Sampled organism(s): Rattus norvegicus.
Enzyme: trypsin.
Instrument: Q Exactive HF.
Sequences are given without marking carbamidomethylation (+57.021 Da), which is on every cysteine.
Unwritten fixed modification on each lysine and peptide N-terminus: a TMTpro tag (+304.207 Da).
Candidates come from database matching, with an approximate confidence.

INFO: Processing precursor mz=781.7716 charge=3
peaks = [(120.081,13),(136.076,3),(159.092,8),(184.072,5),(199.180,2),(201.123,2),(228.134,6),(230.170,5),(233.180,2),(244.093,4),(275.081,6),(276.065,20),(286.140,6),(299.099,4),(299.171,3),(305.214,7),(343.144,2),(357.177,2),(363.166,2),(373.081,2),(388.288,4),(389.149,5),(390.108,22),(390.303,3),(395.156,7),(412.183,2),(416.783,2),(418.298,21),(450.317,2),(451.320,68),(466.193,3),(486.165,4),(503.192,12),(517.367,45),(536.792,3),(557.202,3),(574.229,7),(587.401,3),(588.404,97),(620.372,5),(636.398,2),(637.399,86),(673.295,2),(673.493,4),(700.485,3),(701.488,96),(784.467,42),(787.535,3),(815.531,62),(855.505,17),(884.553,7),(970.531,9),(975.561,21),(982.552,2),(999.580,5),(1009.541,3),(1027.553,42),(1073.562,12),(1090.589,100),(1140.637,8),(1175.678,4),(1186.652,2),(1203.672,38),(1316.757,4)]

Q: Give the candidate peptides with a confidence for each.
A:
- LVALNCDLIGDAFWK - 0.99

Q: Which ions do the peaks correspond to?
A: {"451.320": "y(1)+", "637.399": "y(2)+", "784.467": "y(3)+", "855.505": "y(4)+", "970.531": "y(5)+", "1027.553": "y(6)+", "1140.637": "y(7)+", "418.298": "b(1)+", "517.367": "b(2)+", "588.404": "b(3)+", "701.488": "b(4)+", "815.531": "b(5)+", "975.561": "b(6)+", "1090.589": "b(7)+", "1203.672": "b(8)+", "1316.757": "b(9)+", "620.372": "y(2)-NH3+", "1009.541": "y(6)-H2O+", "1073.562": "b(7)-NH3+", "1186.652": "b(8)-NH3+", "390.303": "a(1)+", "673.493": "a(4)+", "787.535": "a(5)+", "1175.678": "a(8)+", "228.134": "int LN", "244.093": "int GDA", "275.081": "int NC", "276.065": "int CD", "286.140": "int IGD", "299.171": "int ALN", "357.177": "int IGDA", "389.149": "int CDL", "390.108": "int NCD", "503.192": "int LNCD", "120.081": "imm. F", "159.092": "imm. W", "305.214": "whole tag"}